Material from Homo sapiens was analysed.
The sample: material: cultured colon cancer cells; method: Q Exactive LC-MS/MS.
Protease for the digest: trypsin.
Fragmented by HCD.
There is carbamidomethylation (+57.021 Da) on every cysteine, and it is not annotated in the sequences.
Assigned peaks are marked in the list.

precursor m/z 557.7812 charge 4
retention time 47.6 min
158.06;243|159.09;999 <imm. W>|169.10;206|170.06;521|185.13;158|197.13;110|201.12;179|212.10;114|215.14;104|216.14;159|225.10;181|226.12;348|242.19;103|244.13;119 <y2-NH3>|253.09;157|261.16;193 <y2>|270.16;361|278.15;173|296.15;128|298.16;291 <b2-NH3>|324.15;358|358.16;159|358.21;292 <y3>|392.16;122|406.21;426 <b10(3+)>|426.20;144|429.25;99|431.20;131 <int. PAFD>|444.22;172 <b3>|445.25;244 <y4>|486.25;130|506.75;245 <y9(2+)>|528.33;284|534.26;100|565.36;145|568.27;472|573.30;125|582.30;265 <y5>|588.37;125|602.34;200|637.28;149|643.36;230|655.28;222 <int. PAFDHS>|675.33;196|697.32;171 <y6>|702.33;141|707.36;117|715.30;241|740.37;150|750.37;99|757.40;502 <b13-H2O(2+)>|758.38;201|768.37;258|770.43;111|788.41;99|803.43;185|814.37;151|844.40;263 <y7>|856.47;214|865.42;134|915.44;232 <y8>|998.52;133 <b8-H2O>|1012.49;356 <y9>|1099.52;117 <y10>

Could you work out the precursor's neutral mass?
Multiplying (m/z − 1.00728) by 4 gives a neutral mass of 2227.096 Da.

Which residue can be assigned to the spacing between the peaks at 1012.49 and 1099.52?
Taking the difference yields 87.03, in agreement with serine (S), residue mass 87.03.

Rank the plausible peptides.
{"WKELSKEDLSPAFDHSPNK": "99%"}